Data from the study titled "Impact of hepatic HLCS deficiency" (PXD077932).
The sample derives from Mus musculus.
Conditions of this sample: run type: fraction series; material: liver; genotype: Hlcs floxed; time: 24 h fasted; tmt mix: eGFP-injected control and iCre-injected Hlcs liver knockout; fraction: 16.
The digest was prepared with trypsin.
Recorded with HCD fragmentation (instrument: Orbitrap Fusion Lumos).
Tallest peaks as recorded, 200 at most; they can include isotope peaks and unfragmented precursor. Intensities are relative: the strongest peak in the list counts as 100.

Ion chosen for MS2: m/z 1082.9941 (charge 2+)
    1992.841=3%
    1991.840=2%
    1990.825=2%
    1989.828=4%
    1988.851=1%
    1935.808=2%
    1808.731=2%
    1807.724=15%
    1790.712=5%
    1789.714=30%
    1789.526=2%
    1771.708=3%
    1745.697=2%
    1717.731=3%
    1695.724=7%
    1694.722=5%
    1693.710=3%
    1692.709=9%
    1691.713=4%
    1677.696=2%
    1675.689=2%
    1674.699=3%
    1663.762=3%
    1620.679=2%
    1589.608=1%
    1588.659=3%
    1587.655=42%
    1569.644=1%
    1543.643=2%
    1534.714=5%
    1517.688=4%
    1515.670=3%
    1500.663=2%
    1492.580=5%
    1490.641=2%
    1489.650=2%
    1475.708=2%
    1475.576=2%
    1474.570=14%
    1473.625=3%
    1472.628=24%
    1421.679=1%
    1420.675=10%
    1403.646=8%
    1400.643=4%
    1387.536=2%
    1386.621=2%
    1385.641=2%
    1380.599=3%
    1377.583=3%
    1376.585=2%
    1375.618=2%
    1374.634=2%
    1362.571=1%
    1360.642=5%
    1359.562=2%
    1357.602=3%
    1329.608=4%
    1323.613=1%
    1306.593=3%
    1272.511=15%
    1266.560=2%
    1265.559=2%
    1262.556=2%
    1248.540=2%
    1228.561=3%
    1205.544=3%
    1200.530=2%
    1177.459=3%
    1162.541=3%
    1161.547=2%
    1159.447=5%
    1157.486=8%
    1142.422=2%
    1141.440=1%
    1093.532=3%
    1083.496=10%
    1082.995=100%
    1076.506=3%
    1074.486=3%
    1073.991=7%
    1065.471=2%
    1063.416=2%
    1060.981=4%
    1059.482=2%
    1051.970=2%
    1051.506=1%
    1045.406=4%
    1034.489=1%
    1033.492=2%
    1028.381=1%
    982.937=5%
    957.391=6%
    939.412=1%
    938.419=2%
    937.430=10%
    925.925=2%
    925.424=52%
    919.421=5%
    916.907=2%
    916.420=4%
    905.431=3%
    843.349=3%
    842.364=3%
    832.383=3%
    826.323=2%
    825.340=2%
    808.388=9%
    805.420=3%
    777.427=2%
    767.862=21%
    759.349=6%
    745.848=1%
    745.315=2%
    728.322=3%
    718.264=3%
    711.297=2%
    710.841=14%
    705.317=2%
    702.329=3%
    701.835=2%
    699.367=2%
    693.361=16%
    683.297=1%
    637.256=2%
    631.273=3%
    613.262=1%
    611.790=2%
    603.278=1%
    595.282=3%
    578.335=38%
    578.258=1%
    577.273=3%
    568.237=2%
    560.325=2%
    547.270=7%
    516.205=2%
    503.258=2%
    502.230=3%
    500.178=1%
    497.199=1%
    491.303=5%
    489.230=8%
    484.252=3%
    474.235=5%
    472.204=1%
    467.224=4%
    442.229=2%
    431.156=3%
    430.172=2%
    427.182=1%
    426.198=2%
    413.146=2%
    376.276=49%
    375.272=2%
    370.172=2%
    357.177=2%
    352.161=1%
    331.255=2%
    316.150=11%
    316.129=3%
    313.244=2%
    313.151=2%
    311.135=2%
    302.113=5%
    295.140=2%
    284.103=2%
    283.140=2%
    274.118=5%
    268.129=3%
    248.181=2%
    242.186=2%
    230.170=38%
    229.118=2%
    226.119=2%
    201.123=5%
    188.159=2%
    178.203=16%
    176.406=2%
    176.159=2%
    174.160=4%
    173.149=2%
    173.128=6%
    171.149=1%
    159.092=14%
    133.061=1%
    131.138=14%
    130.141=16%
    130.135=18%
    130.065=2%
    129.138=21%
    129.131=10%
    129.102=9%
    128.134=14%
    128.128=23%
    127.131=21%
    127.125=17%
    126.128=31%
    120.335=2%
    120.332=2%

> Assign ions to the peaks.
126.128 -> reporter; 127.125 -> reporter; 127.131 -> reporter; 128.128 -> reporter; 128.134 -> reporter; 129.131 -> reporter; 129.138 -> reporter; 130.135 -> reporter; 130.141 -> reporter; 131.138 -> reporter; 159.092 -> imm W; 173.128 -> a2; 201.123 -> b2; 229.118 -> int LD; 230.170 -> whole tag; 274.118 -> int DW-CO; 295.140 -> int NPT-H2O; 302.113 -> int DW; 313.151 -> int NPT; 316.129 -> int WE; 316.150 -> b3; 376.276 -> y1; 413.146 -> int DWE-H2O; 430.172 -> int WEN; 431.156 -> int DWE; 474.235 -> a4; 484.252 -> int PTER; 491.303 -> y2; 502.230 -> b4; 516.205 -> int REDD; 560.325 -> y3-H2O; 578.335 -> y3; 603.278 -> y8-NH3++; 611.790 -> y8++; 613.262 -> b5-H2O; 631.273 -> b5; 693.361 -> y4; 701.835 -> y10-H2O++; 702.329 -> y10-NH3++; 710.841 -> y10++; 728.322 -> int PTERED; 745.315 -> b6; 759.349 -> y11-NH3++; 767.862 -> y11++; 808.388 -> y5; 825.340 -> b7-NH3; 832.383 -> y12++; 842.364 -> b7; 916.420 -> y13-H2O++; 916.907 -> y13-NH3++; 919.421 -> y6-H2O; 925.424 -> y13++; 925.925 -> y13++ isotope; 937.430 -> y6; 982.937 -> y14++; 1073.991 -> prec-H2O++; 1074.486 -> prec-H2O++ isotope; 1076.506 -> y7-NH3; 1082.995 -> prec++; 1083.496 -> prec++ isotope; 1093.532 -> y7; 1205.544 -> y8-NH3; 1228.561 -> b10; 1306.593 -> y9-NH3; 1323.613 -> y9; 1329.608 -> a11; 1357.602 -> b11; 1403.646 -> y10-NH3; 1420.675 -> y10; 1421.679 -> y10 isotope; 1472.628 -> b12; 1473.625 -> b12 isotope; 1517.688 -> y11-NH3; 1534.714 -> y11; 1569.644 -> b13-H2O; 1587.655 -> b13; 1588.659 -> b13 isotope; 1663.762 -> y12; 1674.699 -> b14; 1675.689 -> b14 isotope; 1771.708 -> b15-H2O; 1789.714 -> b15; 1790.712 -> b15 isotope

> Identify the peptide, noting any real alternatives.
SLDWENPTEREDDSDK(+229.16) (99%)

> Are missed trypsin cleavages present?
Missed cleavages: 1; C-terminal to R10.